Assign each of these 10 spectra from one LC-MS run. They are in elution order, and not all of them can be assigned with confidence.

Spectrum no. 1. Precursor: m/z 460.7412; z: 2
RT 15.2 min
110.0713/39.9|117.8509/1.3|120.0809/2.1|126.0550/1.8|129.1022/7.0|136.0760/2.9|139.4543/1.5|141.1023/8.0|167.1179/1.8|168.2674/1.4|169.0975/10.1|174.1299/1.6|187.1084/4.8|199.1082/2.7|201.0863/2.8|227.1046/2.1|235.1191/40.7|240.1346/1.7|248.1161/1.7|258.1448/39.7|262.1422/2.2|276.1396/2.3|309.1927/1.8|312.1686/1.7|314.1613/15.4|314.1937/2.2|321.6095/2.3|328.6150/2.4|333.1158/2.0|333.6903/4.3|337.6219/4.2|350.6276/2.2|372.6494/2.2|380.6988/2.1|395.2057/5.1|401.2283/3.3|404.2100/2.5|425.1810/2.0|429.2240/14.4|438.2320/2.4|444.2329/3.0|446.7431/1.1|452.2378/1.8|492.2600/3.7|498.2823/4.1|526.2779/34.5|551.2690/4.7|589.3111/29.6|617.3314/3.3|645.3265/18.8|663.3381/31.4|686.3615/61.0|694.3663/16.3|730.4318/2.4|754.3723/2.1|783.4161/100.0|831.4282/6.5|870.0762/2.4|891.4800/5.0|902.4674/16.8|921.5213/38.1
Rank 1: HPPPPHPAA (0.99)
Monoisotopic mass: 919.4664 Da; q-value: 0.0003; Source protein: Angiomotin-like protein 2 (AMOTL2, Q9Y2J4); Residues: 271-279; Neutral mass: 919.468 Da; Order not shown by the fragments: none
Assigned peaks: 110.0713 -> imm H; 141.1023 -> int(PA-28); 169.0975 -> int(PA); 235.1191 -> b2; 240.1346 -> y3-18; 258.1448 -> y3; 314.1613 -> b3-18; 380.6988 -> b7(2+); 395.2057 -> y4; 401.2283 -> a4; 429.2240 -> b4; 492.2600 -> y5; 498.2823 -> a5; 526.2779 -> b5; 589.3111 -> y6; 645.3265 -> b6-18; 663.3381 -> b6; 686.3615 -> y7; 783.4161 -> y8; 831.4282 -> b8

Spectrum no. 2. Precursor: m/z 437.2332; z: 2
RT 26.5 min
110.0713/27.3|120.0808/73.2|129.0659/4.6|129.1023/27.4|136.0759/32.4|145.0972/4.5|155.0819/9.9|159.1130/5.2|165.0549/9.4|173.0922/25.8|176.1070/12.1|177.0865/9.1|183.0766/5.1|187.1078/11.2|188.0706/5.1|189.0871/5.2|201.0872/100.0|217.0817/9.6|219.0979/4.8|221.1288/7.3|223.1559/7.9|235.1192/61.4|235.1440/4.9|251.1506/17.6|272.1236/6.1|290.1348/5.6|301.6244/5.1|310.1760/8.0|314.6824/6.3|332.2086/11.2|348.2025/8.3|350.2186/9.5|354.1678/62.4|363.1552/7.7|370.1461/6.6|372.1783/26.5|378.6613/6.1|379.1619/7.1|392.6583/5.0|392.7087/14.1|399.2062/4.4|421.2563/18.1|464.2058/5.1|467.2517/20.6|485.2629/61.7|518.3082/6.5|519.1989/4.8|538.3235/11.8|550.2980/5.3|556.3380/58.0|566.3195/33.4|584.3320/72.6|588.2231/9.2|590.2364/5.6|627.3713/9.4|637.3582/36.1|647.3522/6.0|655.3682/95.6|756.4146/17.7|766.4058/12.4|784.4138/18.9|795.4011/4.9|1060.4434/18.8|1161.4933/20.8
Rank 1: HPHLVAEA (0.99)
Monoisotopic mass: 872.4505 Da; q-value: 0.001; Neutral mass: 872.452 Da; Order not shown by the fragments: H1-P2
Assigned peaks: 110.0713 -> imm H; 201.0872 -> y2-18; 219.0979 -> y2; 223.1559 -> int(HL-28); 235.1192 -> b2; 251.1506 -> int(HL); 272.1236 -> y3-18; 290.1348 -> y3; 348.2025 -> int(PHL); 350.2186 -> int(HLV); 354.1678 -> b3-18; 372.1783 -> b3; 392.7087 -> b7(2+); 421.2563 -> int(HLVA); 467.2517 -> b4-18; 485.2629 -> b4; 518.3082 -> int(PHLVA); 556.3380 -> a5; 566.3195 -> b5-18; 584.3320 -> b5; 627.3713 -> a6; 637.3582 -> b6-18; 647.3522 -> int(PHLVAE); 655.3682 -> b6; 756.4146 -> a7; 766.4058 -> b7-18; 784.4138 -> b7

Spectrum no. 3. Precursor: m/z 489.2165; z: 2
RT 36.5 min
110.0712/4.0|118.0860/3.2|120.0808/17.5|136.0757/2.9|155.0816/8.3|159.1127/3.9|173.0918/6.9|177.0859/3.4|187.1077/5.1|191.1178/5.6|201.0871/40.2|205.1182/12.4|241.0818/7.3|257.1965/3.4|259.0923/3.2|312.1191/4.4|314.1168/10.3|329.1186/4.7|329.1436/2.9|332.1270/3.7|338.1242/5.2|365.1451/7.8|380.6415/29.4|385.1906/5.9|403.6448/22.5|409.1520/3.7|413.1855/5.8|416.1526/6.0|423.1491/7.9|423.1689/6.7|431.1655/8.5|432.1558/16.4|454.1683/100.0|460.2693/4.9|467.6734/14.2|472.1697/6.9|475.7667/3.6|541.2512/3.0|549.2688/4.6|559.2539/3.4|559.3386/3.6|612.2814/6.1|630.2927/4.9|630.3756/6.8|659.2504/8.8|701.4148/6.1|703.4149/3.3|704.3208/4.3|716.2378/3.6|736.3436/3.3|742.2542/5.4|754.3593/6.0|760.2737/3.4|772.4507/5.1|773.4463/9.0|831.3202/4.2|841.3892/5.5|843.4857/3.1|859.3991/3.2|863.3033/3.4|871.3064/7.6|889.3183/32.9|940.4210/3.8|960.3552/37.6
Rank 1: EAMVQAEEA (0.90)
Monoisotopic mass: 976.4172 Da; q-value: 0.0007; Source protein: Nucleolar protein 56 (NOP56, O00567); Residues: 423-431; Neutral mass: 976.418 Da; Order not shown by the fragments: E1-A2, V4-Q5, E7-A9
Assigned peaks: 173.0918 -> a2; 201.0871 -> b2; 314.1168 -> b3-18; 332.1270 -> b3; 413.1855 -> b4-18; 541.2512 -> b5-18; 559.2539 -> b5; 612.2814 -> b6-18; 630.2927 -> b6

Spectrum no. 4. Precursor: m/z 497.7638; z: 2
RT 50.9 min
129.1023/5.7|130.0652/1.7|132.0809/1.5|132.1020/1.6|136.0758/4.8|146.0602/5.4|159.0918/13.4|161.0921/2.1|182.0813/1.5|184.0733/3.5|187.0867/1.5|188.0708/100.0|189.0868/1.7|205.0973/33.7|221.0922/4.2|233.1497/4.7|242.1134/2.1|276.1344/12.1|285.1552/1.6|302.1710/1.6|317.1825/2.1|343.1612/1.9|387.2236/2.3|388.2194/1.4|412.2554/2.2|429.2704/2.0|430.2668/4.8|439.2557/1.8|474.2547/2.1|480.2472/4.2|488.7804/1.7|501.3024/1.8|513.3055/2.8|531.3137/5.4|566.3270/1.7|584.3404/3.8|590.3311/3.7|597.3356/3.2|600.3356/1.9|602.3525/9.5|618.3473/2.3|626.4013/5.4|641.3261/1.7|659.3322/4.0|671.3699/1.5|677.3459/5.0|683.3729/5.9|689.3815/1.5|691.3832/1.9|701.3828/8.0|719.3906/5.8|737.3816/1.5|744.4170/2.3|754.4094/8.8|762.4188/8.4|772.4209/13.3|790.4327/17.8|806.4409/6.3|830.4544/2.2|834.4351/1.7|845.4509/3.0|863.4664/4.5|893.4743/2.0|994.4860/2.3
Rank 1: TSKITSTAW (0.99)
Monoisotopic mass: 993.5131 Da; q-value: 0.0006; Source protein: F-box/LRR-repeat protein 5 (FBXL5, Q9UKA1); Residues: 423-431; Neutral mass: 993.513 Da; Order not shown by the fragments: none
Assigned peaks: 159.0918 -> imm W; 161.0921 -> a2; 187.0867 -> y1-18; 189.0868 -> b2; 205.0973 -> y1; 276.1344 -> y2; 302.1710 -> int(ITS); 317.1825 -> b3; 412.2554 -> b4-18; 430.2668 -> b4; 513.3055 -> b5-18; 531.3137 -> b5; 600.3356 -> b6-18; 618.3473 -> b6; 701.3828 -> b7-18; 719.3906 -> b7; 772.4209 -> b8-18; 790.4327 -> b8; 806.4409 -> y7; 893.4743 -> y8

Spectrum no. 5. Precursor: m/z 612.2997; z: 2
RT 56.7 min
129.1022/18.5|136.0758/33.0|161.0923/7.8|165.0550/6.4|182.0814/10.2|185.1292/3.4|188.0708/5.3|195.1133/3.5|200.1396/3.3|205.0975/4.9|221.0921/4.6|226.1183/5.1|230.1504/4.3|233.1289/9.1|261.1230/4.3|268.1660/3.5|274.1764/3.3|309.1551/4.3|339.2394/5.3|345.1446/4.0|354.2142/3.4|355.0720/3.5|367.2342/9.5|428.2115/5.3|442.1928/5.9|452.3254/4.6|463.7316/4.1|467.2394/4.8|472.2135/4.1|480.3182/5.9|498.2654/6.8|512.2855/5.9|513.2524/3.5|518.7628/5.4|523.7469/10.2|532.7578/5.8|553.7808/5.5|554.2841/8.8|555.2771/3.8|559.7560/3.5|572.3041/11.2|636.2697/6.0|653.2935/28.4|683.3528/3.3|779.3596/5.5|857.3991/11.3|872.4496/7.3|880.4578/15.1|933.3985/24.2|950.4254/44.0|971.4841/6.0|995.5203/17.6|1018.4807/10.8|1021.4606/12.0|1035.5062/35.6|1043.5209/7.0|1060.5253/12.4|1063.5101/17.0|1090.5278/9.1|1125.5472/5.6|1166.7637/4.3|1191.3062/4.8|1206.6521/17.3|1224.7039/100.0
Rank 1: YPQKMMGNIAA (0.99)
Monoisotopic mass: 1222.5839 Da; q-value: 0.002; Source protein: UDP-N-acetylglucosamine transferase subunit ALG13 (ALG13, Q9NP73); Residues: 840-850; Neutral mass: 1222.585 Da; Order not shown by the fragments: Q3-M6, G7-N8
Assigned peaks: 136.0758 -> imm Y; 161.0923 -> y2; 233.1289 -> a2; 261.1230 -> b2; 274.1764 -> y3; 354.2142 -> int(PQK); 428.2115 -> y5-17; 523.7469 -> b9-17(2+); 779.3596 -> b6; 933.3985 -> b8-17; 950.4254 -> b8; 1035.5062 -> a9; 1060.5253 -> y10; 1063.5101 -> b9

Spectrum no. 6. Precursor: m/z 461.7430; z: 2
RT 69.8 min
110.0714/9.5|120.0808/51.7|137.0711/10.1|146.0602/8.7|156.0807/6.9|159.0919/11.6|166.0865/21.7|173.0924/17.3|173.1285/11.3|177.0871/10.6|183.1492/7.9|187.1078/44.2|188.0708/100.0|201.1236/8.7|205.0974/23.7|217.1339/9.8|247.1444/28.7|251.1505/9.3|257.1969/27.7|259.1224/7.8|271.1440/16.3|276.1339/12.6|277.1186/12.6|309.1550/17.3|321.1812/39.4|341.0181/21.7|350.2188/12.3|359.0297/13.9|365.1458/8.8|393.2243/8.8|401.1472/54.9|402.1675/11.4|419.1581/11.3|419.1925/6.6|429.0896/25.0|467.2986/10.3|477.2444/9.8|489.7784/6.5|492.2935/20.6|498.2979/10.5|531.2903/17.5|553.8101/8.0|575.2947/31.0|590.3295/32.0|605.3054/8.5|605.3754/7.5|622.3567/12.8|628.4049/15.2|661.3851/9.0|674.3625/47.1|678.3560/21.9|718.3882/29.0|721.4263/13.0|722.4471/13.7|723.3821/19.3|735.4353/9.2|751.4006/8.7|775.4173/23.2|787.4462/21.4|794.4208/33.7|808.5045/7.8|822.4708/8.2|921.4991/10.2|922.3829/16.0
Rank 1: GAAGKGYLW (0.90)
Monoisotopic mass: 921.4709 Da; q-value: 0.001; Source protein: Translation initiation factor eIF2B subunit epsilon (EIF2B5, Q13144); Residues: 489-497; Neutral mass: 921.471 Da; Order not shown by the fragments: G1-A2, G4-Y7
Assigned peaks: 159.0919 -> imm W; 205.0974 -> y1; 605.3054 -> b7; 718.3882 -> b8; 723.3821 -> y6; 794.4208 -> y7

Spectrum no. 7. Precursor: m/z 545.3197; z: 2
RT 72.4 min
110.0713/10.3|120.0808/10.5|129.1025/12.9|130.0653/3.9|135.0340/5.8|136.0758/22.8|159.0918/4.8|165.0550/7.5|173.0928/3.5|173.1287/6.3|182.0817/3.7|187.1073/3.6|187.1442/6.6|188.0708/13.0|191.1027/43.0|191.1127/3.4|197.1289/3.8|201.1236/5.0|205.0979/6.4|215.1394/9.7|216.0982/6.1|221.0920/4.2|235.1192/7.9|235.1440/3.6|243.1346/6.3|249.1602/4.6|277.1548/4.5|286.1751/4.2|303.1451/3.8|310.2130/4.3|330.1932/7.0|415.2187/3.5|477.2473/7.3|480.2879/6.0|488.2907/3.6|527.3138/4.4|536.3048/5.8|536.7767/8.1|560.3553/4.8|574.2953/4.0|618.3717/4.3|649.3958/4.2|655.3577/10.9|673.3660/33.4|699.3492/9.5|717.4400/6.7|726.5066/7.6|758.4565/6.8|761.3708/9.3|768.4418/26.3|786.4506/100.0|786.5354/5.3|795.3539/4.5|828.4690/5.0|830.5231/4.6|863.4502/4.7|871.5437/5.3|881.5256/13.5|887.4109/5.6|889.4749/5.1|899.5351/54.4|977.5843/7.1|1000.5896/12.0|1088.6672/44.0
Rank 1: HPIEPVLITA (0.99)
Monoisotopic mass: 1088.6230 Da; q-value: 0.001; Source protein: Striatin (STRN, O43815); Residues: 472-481; Neutral mass: 1088.625 Da; Order not shown by the fragments: H1-P2, I3-E4
Assigned peaks: 110.0713 -> imm H; 173.0928 -> y2-18; 187.1442 -> int(IT-28); 191.1027 -> y2; 197.1289 -> int(PV); 215.1394 -> int(IT); 235.1192 -> b2; 243.1346 -> int(IE); 286.1751 -> y3-18; 310.2130 -> int(PVL); 330.1932 -> b3-18; 477.2473 -> b4; 536.3048 -> int(PIEPV); 574.2953 -> b5; 649.3958 -> int(PIEPVL); 655.3577 -> b6-18; 673.3660 -> b6; 758.4565 -> a7; 768.4418 -> b7-18; 786.4506 -> b7; 871.5437 -> a8; 881.5256 -> b8-18; 899.5351 -> b8; 1000.5896 -> b9

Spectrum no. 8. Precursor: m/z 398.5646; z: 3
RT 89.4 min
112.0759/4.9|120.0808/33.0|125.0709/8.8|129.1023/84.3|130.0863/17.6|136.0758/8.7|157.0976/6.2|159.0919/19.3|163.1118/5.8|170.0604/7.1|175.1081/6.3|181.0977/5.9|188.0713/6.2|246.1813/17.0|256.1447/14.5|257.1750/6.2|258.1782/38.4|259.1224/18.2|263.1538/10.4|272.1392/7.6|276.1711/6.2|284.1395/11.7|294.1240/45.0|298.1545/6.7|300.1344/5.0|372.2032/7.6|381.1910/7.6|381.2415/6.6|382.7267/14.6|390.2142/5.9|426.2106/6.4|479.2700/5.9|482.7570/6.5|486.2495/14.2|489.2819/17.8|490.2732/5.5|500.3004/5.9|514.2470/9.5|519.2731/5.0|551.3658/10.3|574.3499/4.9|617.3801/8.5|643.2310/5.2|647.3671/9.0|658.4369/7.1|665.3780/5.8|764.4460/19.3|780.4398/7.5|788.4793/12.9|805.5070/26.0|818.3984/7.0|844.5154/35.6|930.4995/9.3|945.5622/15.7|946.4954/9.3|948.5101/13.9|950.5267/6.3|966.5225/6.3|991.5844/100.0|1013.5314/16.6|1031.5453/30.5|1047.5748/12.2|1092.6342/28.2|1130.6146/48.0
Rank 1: TTSVPVYSLKV (0.50)
Neutral mass: 1192.672 Da
Assigned peaks: 136.0758 -> imm Y; 175.1081 -> a2; 246.1813 -> y2; 930.4995 -> b9-18; 948.5101 -> b9; 991.5844 -> y9; 1092.6342 -> y10
Probable co-eluting peptide: M[Oxidation]PWFKGWKV (3+, m/z 398.88): 489.2819 -> y4; 617.3801 -> y5; 764.4460 -> y6; 950.5267 -> y7; 1047.5748 -> y8

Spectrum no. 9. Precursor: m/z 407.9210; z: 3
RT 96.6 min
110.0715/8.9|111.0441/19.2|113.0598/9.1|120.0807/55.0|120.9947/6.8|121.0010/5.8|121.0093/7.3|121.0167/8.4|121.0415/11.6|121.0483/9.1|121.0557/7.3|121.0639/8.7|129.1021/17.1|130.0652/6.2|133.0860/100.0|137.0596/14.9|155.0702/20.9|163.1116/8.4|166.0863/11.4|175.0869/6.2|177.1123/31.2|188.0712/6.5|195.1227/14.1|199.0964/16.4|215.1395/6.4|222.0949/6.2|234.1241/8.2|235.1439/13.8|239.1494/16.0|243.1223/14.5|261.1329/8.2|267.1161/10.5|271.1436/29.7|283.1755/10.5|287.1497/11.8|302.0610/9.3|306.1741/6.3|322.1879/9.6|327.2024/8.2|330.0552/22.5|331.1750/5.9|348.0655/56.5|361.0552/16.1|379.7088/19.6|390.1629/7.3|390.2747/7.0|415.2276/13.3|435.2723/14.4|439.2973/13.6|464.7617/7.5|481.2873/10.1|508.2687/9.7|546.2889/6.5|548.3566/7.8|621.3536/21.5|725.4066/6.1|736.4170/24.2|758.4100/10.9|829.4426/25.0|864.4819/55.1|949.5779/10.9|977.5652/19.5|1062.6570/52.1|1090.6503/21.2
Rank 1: FRYLQRLLL (0.80)
Neutral mass: 1220.741 Da
Assigned peaks: 120.0807 -> imm F; 234.1241 -> b3(2+); 287.1497 -> b2-17; 864.4819 -> b6; 949.5779 -> a7; 977.5652 -> b7; 1062.6570 -> a8; 1090.6503 -> b8

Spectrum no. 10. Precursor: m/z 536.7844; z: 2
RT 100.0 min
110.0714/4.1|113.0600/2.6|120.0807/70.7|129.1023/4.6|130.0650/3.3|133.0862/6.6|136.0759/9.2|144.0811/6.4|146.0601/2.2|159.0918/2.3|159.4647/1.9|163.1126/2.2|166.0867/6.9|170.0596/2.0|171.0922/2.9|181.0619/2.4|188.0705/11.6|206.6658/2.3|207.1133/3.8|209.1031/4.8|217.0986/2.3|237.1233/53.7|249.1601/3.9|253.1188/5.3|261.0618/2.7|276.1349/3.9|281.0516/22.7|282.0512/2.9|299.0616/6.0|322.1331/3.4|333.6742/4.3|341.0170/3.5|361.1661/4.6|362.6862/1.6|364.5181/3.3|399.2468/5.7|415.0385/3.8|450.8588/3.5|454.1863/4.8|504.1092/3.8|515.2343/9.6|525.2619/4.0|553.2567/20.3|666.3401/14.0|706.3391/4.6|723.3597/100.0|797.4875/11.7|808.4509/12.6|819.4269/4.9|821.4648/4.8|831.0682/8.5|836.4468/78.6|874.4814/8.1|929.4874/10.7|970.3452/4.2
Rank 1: HAMNVIGIFA (0.99)
Monoisotopic mass: 1071.5535 Da; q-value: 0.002; Source protein: Unconventional myosin-Ie (MYO1E, Q12965); Residues: 260-269; Neutral mass: 1071.554 Da; Order not shown by the fragments: H1-A2, M3-N4, F9-A10
Assigned peaks: 110.0714 -> imm H; 120.0807 -> imm F; 209.1031 -> b2; 237.1233 -> y2; 322.1331 -> b3-18; 333.6742 -> b6(2+); 454.1863 -> b4; 525.2619 -> a5; 553.2567 -> b5; 666.3401 -> b6; 706.3391 -> b7-17; 723.3597 -> b7; 808.4509 -> a8; 819.4269 -> b8-17; 836.4468 -> b8

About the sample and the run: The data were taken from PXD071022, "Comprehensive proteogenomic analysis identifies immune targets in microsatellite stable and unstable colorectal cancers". Species of origin: Homo sapiens. Sample details: material: primary tumor tissue (colon); clinical group: colorectal adenocarcinoma; extract: HLA class I peptides (W6/32 immunoprecipitation). Digestion: none; peptides measured without protease treatment. Measurements were performed with Orbitrap Ascend as the instrument.